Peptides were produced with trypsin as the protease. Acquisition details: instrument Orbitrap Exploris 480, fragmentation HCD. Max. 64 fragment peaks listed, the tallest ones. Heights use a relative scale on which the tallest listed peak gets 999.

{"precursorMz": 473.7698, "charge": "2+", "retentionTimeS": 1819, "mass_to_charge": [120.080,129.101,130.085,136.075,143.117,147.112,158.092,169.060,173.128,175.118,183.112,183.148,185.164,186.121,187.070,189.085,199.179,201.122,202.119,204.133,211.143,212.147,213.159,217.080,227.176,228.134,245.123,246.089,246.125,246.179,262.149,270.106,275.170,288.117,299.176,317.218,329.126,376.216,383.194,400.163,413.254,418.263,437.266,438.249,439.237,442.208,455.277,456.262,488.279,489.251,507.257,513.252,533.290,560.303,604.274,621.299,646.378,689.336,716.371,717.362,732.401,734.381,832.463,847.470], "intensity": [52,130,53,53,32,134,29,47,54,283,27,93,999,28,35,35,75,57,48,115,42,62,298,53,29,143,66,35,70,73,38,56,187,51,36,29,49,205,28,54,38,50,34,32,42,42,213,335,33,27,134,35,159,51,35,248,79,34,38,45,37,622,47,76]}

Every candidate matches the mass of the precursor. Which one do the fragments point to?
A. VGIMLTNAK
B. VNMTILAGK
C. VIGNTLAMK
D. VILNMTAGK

Choice D (VILNMTAGK). b and y ions that find a matching peak: 2 for A, 4 for B, 4 for C and 9 for D.

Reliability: very strong
Explained peaks: 129.101 is y1-H2O, 130.085 is y1-NH3, 147.112 is y1, 185.164 is a2, 186.121 is y2-H2O, 199.179 is int IL-CO, 204.133 is y2, 213.159 is b2, 227.176 is int IL, 228.134 is int LN, 246.089 is int NM, 275.170 is y3, 376.216 is y4, 489.251 is y5-H2O, 507.257 is y5, 604.274 is y6-NH3, 621.299 is y6, 716.371 is y7-H2O, 717.362 is y7-NH3, 734.381 is y7, 847.470 is y8